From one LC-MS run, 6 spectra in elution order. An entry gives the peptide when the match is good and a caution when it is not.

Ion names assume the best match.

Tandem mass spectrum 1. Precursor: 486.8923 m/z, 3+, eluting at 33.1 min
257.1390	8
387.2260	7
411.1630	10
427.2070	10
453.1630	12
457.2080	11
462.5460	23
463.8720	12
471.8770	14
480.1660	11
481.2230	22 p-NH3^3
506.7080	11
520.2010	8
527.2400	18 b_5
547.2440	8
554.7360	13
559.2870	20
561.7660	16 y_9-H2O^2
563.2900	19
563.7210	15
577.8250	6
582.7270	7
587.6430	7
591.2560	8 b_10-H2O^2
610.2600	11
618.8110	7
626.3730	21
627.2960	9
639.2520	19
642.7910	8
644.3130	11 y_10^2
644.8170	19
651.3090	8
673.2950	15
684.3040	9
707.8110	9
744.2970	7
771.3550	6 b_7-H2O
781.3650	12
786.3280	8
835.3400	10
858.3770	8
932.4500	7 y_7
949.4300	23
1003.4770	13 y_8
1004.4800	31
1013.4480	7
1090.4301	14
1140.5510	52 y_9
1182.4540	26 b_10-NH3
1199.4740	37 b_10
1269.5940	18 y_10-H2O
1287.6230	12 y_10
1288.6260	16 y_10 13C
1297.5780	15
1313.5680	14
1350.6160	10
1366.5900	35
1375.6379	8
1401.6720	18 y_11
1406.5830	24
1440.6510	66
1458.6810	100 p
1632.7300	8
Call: GNFHAVYRDDLK with an aluminium ion in place of three protons (+23.958 Da); the site is not settled (confidence 90%)
From protein: Protein S100-A8 (S100A8, P05109)

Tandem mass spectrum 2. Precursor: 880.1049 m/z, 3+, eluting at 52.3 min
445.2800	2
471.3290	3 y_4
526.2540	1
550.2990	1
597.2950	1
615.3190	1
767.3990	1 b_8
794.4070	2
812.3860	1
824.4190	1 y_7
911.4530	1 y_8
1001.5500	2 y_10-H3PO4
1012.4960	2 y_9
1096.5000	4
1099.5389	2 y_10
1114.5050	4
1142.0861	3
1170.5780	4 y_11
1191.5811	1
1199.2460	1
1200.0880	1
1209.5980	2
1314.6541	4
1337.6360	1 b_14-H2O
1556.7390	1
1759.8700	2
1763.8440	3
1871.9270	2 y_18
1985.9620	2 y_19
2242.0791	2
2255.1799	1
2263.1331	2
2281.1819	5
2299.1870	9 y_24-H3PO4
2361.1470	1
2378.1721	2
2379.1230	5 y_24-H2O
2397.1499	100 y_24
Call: LQPGGSLNANTSNTIASTSATT(+79.97)PVKK (confidence 70%); else LQPGGSLNANTSNTIASTSAT(+79.97)TPVKK (confidence 15%); else anything else (confidence 15%)
From protein: Sciellin (SCEL, O95171)

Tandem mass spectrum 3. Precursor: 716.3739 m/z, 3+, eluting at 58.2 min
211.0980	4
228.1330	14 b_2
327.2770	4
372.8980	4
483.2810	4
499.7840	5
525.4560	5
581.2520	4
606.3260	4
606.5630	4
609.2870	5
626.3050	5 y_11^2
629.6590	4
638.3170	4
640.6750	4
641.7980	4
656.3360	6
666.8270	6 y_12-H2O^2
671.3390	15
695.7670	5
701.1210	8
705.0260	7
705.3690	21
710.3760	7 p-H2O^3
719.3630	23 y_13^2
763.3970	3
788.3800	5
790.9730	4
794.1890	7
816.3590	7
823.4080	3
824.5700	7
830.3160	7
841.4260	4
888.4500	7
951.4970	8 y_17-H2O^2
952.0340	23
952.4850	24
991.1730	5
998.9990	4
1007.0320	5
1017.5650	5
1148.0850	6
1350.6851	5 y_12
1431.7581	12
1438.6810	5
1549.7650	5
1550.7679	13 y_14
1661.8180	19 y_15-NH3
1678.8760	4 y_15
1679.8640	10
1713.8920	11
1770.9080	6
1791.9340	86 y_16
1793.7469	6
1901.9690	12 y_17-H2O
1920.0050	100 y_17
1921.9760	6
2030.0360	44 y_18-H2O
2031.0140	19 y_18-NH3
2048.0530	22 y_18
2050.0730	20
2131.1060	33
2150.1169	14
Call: VQQLQISVDQHGDNLKNT(-18.01)K (confidence 10%); else VQQLQISVD(-18.01)QHGDNLKNTK (confidence 10%); else VQQLQISVDQHGD(-18.01)NLKNTK (confidence 10%); else anything else (confidence 70%)

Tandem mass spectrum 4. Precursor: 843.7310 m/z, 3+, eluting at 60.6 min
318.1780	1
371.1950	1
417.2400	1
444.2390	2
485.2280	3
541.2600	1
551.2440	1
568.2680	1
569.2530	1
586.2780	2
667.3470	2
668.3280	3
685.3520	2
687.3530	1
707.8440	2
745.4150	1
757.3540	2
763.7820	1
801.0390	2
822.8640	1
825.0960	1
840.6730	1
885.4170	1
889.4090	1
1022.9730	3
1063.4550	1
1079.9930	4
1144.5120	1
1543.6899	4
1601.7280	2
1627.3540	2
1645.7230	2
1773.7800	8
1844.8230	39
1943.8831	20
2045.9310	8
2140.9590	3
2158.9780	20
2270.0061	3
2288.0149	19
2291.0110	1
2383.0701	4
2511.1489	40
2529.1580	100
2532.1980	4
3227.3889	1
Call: not identified

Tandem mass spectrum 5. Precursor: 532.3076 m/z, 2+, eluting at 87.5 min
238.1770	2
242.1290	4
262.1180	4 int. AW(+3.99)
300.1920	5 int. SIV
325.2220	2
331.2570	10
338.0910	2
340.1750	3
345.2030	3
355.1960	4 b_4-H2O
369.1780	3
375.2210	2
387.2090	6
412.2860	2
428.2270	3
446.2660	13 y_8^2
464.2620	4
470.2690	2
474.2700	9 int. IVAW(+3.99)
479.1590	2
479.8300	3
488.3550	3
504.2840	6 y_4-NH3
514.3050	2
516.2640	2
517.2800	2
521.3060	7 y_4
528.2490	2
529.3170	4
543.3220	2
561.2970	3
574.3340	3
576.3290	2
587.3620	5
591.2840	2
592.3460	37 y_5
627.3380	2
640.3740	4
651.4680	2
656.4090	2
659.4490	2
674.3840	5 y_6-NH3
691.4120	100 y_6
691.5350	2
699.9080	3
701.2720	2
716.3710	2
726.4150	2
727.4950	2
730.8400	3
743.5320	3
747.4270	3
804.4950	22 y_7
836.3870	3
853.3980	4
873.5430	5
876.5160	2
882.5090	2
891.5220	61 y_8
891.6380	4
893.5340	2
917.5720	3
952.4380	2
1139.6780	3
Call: ATSIVAW(+3.99)LAK (confidence 85%); else anything else (confidence 15%)
Modified residues: oxidation to kynurenine on W7 | Molecular formula: C49H82N12O14 | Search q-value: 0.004 | From protein: Alpha-2-macroglobulin-like protein 1 (A2ML1, A8K2U0)

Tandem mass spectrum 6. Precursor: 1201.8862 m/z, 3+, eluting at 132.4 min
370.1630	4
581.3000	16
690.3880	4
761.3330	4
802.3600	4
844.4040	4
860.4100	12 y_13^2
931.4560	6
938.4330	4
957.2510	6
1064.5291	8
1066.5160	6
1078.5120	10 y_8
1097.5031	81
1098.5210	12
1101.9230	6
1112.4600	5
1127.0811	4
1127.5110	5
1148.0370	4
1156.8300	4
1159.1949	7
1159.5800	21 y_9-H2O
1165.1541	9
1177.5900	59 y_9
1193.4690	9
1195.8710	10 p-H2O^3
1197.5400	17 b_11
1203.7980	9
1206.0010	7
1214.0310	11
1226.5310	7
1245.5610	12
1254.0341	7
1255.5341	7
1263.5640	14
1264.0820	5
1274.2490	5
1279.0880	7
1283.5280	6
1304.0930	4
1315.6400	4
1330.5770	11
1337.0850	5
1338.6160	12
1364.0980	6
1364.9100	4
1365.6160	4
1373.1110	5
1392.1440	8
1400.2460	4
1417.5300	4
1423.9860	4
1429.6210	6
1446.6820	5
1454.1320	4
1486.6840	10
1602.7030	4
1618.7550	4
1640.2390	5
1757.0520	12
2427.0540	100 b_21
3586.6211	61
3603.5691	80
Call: FSGTNVETDFVEVPSQM(+15.99)LENWVW(+31.99)DVDSLRR (confidence 25%); else anything else (confidence 75%)

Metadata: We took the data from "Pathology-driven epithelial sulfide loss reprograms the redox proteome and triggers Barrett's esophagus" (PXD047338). Organism of origin: Homo sapiens. Digestion protease: trypsin. Spectra were acquired on timsTOF Pro 2.